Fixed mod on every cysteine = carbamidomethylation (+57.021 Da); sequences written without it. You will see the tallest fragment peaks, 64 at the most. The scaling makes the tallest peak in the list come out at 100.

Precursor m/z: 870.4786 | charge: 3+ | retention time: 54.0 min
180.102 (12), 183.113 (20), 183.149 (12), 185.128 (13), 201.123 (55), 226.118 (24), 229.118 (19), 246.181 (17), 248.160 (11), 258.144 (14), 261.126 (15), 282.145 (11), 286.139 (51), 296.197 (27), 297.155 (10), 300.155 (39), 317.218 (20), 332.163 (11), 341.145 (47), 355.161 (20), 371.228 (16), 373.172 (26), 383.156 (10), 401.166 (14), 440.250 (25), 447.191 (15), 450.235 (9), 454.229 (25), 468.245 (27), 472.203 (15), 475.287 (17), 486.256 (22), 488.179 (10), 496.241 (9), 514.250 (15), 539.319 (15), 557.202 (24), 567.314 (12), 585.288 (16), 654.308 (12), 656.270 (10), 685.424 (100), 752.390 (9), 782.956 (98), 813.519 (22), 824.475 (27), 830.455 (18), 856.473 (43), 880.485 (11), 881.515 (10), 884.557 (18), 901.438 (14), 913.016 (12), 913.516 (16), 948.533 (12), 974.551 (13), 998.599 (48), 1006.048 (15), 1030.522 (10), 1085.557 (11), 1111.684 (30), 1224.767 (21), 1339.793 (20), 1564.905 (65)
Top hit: LSLGDLDAIM[Oxidation]PQDLINAKPISAAVK [confident]
Elemental formula: C115H197N29O37S | Intensity explained: 80% | Backbone bonds with an ion: 18 of 24 | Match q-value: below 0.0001 | Protein match: DNA-directed RNA polymerase subunit beta (rpoB, B6ENR3) | Protein positions: 479-503 | Residues whose order the peaks leave open: L1-S2, L3-G4, P11-Q12, P19-I20, S21-A22, V24-K25
Assignments: 183.113 (b(2)-H2O), 185.128 (int AI), 201.123 (b(2)), 226.118 (int PQ), 229.118 (int DL), 246.181 (y(2)), 258.144 (int SLG), 261.126 (int IM[Oxidation]), 286.139 (int LGD), 296.197 (b(3)-H2O), 300.155 (int LDA), 317.218 (y(3)), 332.163 (int AIM[Oxidation]), 341.145 (int PQD), 371.228 (b(4)), 373.172 (int SLGD), 401.166 (int GDLD), 440.250 (int PISAA), 447.191 (int DAIM[Oxidation]), 454.229 (int PQDL), 468.245 (b(5)-H2O), 475.287 (y(5)), 486.256 (b(5)), 488.179 (int M[Oxidation]PQD), 539.319 (int PISAAV), 567.314 (int PQDLI), 685.424 (y(7)), 782.956 (y(15)²⁺), 813.519 (y(8)), 824.475 (y(16)-CH4SO²⁺), 856.473 (y(16)²⁺), 880.485 (b(9)-H2O), 884.557 (y(9)), 913.016 (y(17)²⁺), 913.516 (y(17)²⁺ M+1), 948.533 (y(18)²⁺), 998.599 (y(10)), 1006.048 (y(19)²⁺), 1111.684 (y(11)), 1224.767 (y(12)), 1339.793 (y(13)), 1564.905 (y(15))

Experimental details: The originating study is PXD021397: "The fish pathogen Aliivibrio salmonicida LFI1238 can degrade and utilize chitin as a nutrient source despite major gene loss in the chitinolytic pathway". The sample comes from Aliivibrio salmonicida LFI1238. Sample details: strain: LFI1238; medium: minimal medium with 1% beta-chitin as sole carbon source; time: mid-exponential phase. The digestion used trypsin. Fragmentation: HCD; instrument: Q Exactive.